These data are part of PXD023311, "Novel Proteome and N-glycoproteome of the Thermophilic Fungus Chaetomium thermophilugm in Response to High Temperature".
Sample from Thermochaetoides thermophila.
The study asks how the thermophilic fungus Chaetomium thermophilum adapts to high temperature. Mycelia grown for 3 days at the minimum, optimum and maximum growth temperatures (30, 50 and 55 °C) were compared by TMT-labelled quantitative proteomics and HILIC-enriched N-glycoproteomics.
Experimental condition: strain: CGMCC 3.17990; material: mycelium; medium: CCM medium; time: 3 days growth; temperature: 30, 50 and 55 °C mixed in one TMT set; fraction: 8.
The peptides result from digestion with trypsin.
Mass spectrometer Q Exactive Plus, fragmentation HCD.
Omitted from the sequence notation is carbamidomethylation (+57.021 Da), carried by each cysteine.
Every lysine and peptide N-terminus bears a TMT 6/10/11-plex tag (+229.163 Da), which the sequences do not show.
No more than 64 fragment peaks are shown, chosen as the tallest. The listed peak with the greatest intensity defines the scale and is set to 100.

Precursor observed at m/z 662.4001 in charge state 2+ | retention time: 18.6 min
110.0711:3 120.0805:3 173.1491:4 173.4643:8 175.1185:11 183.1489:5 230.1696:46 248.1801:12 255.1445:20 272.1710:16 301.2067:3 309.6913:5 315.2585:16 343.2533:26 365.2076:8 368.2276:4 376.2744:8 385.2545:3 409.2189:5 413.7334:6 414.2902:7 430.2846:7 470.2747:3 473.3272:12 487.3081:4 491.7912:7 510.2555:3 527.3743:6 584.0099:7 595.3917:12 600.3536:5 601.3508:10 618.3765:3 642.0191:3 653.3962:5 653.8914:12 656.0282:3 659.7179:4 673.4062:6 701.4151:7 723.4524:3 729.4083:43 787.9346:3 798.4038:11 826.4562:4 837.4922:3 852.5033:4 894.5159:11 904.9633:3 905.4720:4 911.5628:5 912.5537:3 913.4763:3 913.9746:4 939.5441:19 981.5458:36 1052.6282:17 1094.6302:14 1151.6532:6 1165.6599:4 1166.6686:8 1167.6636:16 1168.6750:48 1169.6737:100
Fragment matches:
175.1185	y1
230.1696	intact tag
255.1445	y2-NH3
272.1710	y2
315.2585	a1
343.2533	b1
368.2276	y3-NH3
385.2545	y3
430.2846	b2
487.3081	b3
595.3917	y5
601.3508	b4
653.3962	parent-H2O^2+
653.8914	parent-NH3^2+
701.4151	a5
723.4524	y6
729.4083	b5
826.4562	b6
837.4922	y7
894.5159	y8
939.5441	b7
981.5458	y9
1052.6282	b8
Peptide: LSGNQPILPR, 99%
Calculated monoisotopic mass: 1322.7873 Da
Precursor mass error: -1.3 ppm
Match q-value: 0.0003
Protein: alpha-glucosidase (CTHT_0031850, G0S4V9)
Residues: 186-195
Precursor neutral mass: 1322.786 Da
Residues the ladder does not order: none